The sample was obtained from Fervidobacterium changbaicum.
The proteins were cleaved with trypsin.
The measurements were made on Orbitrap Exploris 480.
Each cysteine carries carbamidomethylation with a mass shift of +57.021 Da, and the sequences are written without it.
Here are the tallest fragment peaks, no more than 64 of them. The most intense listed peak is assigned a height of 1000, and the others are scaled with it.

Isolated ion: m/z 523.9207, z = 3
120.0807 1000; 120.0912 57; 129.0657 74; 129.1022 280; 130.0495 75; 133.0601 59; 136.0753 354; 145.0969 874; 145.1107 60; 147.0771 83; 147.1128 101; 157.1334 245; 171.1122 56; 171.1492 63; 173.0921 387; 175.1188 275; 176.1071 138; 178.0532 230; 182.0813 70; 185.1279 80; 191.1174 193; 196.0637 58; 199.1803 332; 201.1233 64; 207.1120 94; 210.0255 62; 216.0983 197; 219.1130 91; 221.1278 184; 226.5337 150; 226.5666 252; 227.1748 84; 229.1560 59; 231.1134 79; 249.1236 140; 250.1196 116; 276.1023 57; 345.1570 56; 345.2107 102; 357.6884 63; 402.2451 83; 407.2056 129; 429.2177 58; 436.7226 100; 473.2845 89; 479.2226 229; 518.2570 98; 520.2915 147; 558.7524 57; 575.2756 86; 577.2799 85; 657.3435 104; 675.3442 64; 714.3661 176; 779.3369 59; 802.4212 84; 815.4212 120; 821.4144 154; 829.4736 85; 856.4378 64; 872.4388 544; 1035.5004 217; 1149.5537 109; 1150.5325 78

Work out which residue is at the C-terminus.
R, arginine.

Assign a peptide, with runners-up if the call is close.
TAFTNYGTGHIMTR
Reliability: 99%

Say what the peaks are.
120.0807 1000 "F immonium"; 120.0912 57 "?"; 129.0657 74 "?"; 129.1022 280 "?"; 130.0495 75 "?"; 133.0601 59 "?"; 136.0753 354 "Y immonium"; 145.0969 874 "a_2"; 145.1107 60 "?"; 147.0771 83 "?"; 147.1128 101 "?"; 157.1334 245 "?"; 171.1122 56 "?"; 171.1492 63 "?"; 173.0921 387 "b_2"; 175.1188 275 "y_1"; 176.1071 138 "?"; 178.0532 230 "?"; 182.0813 70 "?"; 185.1279 80 "?"; 191.1174 193 "internal AF-CO"; 196.0637 58 "?"; 199.1803 332 "?"; 201.1233 64 "?"; 207.1120 94 "?"; 210.0255 62 "?"; 216.0983 197 "internal TN"; 219.1130 91 "internal AF"; 221.1278 184 "internal FT-CO"; 226.5337 150 "?"; 226.5666 252 "?"; 227.1748 84 "?"; 229.1560 59 "?"; 231.1134 79 "internal FT-H2O"; 249.1236 140 "internal FT"; 250.1196 116 "?"; 276.1023 57 "?"; 345.1570 56 "?"; 345.2107 102 "?"; 357.6884 63 "y_6 2+"; 402.2451 83 "?"; 407.2056 129 "y_3"; 429.2177 58 "?"; 436.7226 100 "y_8 2+"; 473.2845 89 "?"; 479.2226 229 "?"; 518.2570 98 "y_9 2+"; 520.2915 147 "y_4"; 558.7524 57 "?"; 575.2756 86 "y_10 2+"; 577.2799 85 "?"; 657.3435 104 "y_5"; 675.3442 64 "?"; 714.3661 176 "y_6"; 779.3369 59 "?"; 802.4212 84 "?"; 815.4212 120 "y_7"; 821.4144 154 "?"; 829.4736 85 "?"; 856.4378 64 "?"; 872.4388 544 "y_8"; 1035.5004 217 "y_9"; 1149.5537 109 "y_10"; 1150.5325 78 "?"

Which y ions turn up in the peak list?
y1, y3, y4, y5, y6, y7, y8, y9 and y10.

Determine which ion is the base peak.
For m/z 120.0807, the assignment is F immonium: the immonium ion of phenylalanine.